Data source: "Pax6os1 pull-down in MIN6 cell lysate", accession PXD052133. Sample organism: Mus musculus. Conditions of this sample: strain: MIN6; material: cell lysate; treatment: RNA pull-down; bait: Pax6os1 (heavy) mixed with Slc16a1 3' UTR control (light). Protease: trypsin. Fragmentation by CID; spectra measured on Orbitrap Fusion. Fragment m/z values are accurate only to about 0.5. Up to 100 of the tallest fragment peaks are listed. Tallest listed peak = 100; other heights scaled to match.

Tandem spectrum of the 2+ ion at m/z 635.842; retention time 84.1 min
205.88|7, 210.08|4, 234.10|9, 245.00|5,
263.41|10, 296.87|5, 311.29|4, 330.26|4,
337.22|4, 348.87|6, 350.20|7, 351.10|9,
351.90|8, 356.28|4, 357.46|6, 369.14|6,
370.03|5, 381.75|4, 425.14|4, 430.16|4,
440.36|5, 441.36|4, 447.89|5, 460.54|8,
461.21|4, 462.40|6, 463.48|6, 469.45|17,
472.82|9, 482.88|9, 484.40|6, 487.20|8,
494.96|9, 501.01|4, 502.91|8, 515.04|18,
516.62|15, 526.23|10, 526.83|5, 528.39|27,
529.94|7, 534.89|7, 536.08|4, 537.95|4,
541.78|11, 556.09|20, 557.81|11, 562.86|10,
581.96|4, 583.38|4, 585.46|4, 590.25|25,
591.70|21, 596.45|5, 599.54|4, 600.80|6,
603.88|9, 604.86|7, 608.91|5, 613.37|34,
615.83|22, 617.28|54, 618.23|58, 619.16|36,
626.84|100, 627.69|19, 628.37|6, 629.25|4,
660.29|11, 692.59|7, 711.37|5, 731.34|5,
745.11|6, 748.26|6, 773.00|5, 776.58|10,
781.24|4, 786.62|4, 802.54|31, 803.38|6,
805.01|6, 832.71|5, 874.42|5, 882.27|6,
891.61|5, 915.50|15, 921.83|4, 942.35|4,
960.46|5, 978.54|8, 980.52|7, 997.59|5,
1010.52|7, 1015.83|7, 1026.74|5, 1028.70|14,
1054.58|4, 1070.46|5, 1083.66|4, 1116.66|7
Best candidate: IELLGSYDPQK(+8.01), 0.99
Modifications: a heavy SILAC label on K11; Molecular formula: C51[13C]6H91N11[15N]2O19; Bonds covered: 7 of 10; Protein: Low molecular weight phosphotyrosine protein phosphatase (Acp1, Q9D358); Protein positions: 114-124; Species: Mus musculus; Measured neutral mass: 1269.669 Da; Residues the ladder does not order: I1-E2, G5-S6, P9-Q10
Marked peaks:
356.28 b3
469.45 b4
515.04 y9(2+)
613.37 b6
626.84 parent-H2O(2+)
776.58 b7
802.54 y7
803.38 y7 iso1
891.61 b8
915.50 y8
1028.70 y9
1116.66 b10